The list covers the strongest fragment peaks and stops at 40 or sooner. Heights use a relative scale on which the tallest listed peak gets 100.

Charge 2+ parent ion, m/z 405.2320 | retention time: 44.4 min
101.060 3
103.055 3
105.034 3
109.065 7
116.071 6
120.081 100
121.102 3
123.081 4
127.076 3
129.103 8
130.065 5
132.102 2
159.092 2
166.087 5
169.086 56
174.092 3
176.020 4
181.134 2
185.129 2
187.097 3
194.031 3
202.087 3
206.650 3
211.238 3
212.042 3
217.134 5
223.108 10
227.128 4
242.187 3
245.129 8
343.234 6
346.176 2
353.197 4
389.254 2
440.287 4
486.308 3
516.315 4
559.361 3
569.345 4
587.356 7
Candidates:
1. KLTPFFG - 90%
Molecular formula: C41H60N8O9 | Error: +1.4 ppm | Share of listed intensity explained: 49% | Bond coverage: 4 of 6 | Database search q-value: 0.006
Peak labels: 223.108 (y2) | 242.187 (b2) | 343.234 (b3) | 440.287 (b4) | 587.356 (b5) | 569.345 (b5-H2O) | 559.361 (a5) | 217.134 (int(PF-CO)) | 245.129 (int(PF)) | 346.176 (int(TPF)) | 120.081 (imm(F))

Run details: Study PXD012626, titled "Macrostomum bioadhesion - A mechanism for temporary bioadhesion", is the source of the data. Sample organism: Macrostomum lignano. Experimental condition: strain: DV1; material: tail tissue; extract: deglycosylated. Protease for the digest: Lys-N. MS2 spectra: HCD, acquired on Q Exactive.